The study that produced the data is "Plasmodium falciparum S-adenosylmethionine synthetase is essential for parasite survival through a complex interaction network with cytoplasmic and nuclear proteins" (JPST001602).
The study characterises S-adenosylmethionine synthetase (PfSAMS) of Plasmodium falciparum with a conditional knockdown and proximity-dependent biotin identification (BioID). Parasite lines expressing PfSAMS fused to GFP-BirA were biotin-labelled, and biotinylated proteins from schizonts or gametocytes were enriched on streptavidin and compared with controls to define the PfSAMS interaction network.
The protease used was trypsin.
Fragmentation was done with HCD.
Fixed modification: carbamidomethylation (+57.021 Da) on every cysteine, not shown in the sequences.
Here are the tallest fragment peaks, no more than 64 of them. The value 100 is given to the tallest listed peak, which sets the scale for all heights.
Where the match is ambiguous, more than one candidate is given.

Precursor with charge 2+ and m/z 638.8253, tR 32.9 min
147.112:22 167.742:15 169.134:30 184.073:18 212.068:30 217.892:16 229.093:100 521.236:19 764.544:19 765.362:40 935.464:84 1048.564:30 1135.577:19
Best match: NNIGILMMAGDK
Certainty: 90%
PTMs: none; Monoisotopic mass: 1275.6315 Da; Bond coverage: 5 of 11; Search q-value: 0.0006; Neutral mass: 1275.636 Da
Ion assignments:
229.093: b2
935.464: y9
765.362: y7
212.068: b2-NH3
1048.564: y10
147.112: y1
521.236: y5